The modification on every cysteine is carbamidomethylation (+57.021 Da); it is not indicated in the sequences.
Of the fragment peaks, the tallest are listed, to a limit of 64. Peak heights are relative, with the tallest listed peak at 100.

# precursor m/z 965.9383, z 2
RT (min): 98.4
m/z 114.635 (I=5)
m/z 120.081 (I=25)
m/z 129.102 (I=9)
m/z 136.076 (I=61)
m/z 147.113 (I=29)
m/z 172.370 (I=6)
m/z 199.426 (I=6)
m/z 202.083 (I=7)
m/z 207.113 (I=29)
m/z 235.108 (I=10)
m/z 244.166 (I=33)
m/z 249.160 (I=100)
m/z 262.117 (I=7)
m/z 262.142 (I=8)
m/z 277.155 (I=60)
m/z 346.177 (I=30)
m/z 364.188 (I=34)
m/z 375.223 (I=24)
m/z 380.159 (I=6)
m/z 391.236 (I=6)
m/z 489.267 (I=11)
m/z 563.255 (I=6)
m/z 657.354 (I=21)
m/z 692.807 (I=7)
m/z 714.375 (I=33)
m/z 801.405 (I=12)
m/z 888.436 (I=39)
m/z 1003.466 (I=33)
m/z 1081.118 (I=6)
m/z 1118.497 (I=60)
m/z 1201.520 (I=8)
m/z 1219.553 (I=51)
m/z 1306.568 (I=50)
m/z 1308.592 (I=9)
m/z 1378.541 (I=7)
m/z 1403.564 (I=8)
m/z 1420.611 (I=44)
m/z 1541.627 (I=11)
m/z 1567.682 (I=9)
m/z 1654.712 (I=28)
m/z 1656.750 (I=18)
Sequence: IYSFNSTN(+0.98)DSSGPANLDK (prob. 0.99)
Calculated mass: 1929.8592 Da | Explained intensity: 86% | Taxon: Homo sapiens
Ion assignments: {"249.160": "a2+", "136.076": "imm. Y", "277.155": "b2+", "1118.497": "y11+", "1219.553": "y12+", "1306.568": "y13+", "1420.611": "y14+", "888.436": "y9+", "364.188": "b3+", "714.375": "y7+", "1003.466": "y10+", "346.177": "b3-H2O+", "207.113": "SF-CO internal", "147.113": "y1+", "1654.712": "y16+", "120.081": "imm. F", "375.223": "y3+", "657.354": "y6+", "801.405": "y8+", "489.267": "y4+", "235.108": "SF internal", "129.102": "y1-H2O+", "1567.682": "y15+", "262.142": "y2+", "1201.520": "y12-H2O+", "202.083": "NS internal", "262.117": "FN internal"}

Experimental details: Sampled organism(s): Homo sapiens. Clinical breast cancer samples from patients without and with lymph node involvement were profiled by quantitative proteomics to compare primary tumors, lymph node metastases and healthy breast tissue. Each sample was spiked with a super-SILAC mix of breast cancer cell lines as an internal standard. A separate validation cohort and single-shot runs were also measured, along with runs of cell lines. Sample details: strain: MCF7; material: cell line. For digestion, trypsin was used. Peptide fragmentation: HCD.